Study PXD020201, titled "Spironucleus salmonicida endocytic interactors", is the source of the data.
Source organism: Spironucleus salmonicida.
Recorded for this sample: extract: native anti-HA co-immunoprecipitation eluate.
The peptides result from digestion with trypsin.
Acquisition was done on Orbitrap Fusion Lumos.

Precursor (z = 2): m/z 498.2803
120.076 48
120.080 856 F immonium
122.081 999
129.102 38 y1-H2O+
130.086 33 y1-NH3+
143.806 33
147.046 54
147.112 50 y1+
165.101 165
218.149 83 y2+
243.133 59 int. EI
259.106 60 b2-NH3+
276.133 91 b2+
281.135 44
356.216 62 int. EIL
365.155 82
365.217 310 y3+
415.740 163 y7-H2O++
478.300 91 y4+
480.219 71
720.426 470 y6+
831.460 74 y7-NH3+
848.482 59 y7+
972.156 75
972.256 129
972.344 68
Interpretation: FQEILFAK (confidence 99%)
Modifications: none
Elemental formula: C49H74N10O12
Theoretical neutral mass: 994.5488 Da
Precursor error: -2.7 ppm
Share of listed intensity explained: 59%
Cleavages seen: 6 of 7
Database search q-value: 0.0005
From protein: Cation-transporting ATPase (SS50377_17669, V6LEI0)
Protein positions: 355-362
Observed mass: 994.546 Da
Order taken from the database: E3-I4